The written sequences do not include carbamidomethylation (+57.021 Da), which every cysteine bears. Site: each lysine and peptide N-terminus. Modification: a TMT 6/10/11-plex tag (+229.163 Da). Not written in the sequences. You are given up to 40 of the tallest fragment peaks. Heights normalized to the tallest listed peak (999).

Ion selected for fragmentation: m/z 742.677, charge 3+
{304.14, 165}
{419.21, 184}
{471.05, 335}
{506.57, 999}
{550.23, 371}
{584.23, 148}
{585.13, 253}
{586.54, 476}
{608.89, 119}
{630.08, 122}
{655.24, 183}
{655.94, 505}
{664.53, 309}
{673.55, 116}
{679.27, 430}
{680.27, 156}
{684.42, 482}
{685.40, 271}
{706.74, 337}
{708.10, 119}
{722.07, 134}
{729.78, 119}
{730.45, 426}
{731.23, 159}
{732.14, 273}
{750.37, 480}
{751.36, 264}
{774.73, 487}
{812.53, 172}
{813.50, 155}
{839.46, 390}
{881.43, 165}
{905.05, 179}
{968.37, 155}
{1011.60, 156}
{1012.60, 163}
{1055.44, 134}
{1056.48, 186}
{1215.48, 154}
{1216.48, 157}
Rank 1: QNLVQQACSSMAEMDER
Estimated probability: 0.99
Other contenders: -
Molecular formula: C85[13C]4H149N26[15N]O33S3
Theoretical neutral mass: 2225.0078 Da
Explained intensity: 52%
Bond coverage: 11 of 16
From protein: E3 ubiquitin-protein ligase LRSAM1 (LRSAM1, Q6UWE0)
Residues: 411-427
Neutral mass: 2225.009 Da
Residues the ladder does not order: Q1-V4, Q6-A7, E16-R17
Marked peaks:
- y2, 304.14
- y3, 419.21
- y4, 550.23
- b8²⁺, 586.54
- b9²⁺, 630.08
- b10-H2O²⁺, 664.53
- b10²⁺, 673.55
- y5, 679.27
- y5 M+1, 680.27
- b4, 684.42
- b4 M+1, 685.40
- y12²⁺, 708.10
- b11-H2O²⁺, 729.78
- y6, 750.37
- y6 M+1, 751.36
- b12²⁺, 774.73
- b5, 812.53
- y7, 881.43
- y8, 968.37
- b7, 1011.60
- y9, 1055.44
- y10, 1215.48

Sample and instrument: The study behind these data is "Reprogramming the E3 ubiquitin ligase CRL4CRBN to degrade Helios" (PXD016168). Source organism: Homo sapiens. Peptides were produced with trypsin as the protease. Acquisition: CID on Orbitrap Fusion Lumos. Fragments were measured at unit resolution, so match them within 0.5 m/z.